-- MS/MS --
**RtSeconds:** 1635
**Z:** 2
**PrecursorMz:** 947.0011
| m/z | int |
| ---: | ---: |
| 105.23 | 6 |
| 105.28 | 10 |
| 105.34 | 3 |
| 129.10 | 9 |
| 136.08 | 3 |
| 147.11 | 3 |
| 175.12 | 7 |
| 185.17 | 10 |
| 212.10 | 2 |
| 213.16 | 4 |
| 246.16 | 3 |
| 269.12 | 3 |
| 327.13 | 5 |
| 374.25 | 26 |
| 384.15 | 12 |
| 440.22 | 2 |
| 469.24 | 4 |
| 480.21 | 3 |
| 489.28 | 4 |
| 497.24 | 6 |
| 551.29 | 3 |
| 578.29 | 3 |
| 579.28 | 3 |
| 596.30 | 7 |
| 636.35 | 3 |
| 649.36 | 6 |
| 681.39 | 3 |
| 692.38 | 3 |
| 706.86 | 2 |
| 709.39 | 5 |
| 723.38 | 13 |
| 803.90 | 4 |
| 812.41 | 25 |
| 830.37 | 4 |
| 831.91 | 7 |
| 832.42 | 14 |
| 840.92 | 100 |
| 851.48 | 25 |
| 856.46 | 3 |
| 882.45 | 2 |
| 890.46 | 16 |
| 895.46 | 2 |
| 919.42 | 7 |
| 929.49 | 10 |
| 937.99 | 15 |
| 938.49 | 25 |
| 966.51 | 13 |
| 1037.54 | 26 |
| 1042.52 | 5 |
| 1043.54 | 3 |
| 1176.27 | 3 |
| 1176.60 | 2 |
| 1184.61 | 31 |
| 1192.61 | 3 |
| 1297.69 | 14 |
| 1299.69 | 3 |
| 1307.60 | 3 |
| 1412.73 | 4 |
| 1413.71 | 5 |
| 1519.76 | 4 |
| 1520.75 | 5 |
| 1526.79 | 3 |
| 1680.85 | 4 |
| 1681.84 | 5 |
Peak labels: 175.12 y1, 246.16 y2, 374.25 y3, 489.28 y4, 636.35 y5, 723.38 y6, 851.48 y7, 966.51 y8, 1037.54 y9, 1184.61 y10, 1297.69 y11, 649.36 y11²⁺, 1412.73 y12, 706.86 y12²⁺, 812.41 y14²⁺, 1680.85 y15, 840.92 y15²⁺, 890.46 y16²⁺, 213.16 b2, 596.30 b6, 709.39 b7, 856.46 b8, 1042.52 b10, 1519.76 b14, 803.90 y14-NH3²⁺, 831.91 y15-H2O²⁺, 832.42 y15-NH3²⁺, 578.29 b6-H2O, 579.28 b6-NH3, 185.17 a2, 937.99 parent-H2O²⁺, 938.49 parent-NH3²⁺, 212.10 PN internal, 269.12 GPN internal, 327.13 PND internal, 384.15 GPND internal, 440.22 PNDL internal, 1520.75 b14 M+1, 1681.84 y15 M+1
Best match: LVGPNDLFADKSFDKAR
P(correct): 99%
Mods: none | Molecular formula: C85H133N23O26 | Precursor error: +4.5 ppm | Share of listed intensity explained: 82% | Backbone bonds with an ion: 15 of 16 | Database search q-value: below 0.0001 | Precursor neutral mass: 1891.988 Da

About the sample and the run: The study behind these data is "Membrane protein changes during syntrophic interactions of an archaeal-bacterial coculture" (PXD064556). Organisms in this study: Nitratidesulfovibrio vulgaris str. Hildenborough and Methanococcus maripaludis S2. Sample conditions: treatment: monoculture; material: whole cells; medium: CCMA medium, anaerobic, 37 °C; time: stationary phase. Digestion enzyme: trypsin. The fragmentation method was HCD, and the measurements were made on Orbitrap Exploris 480.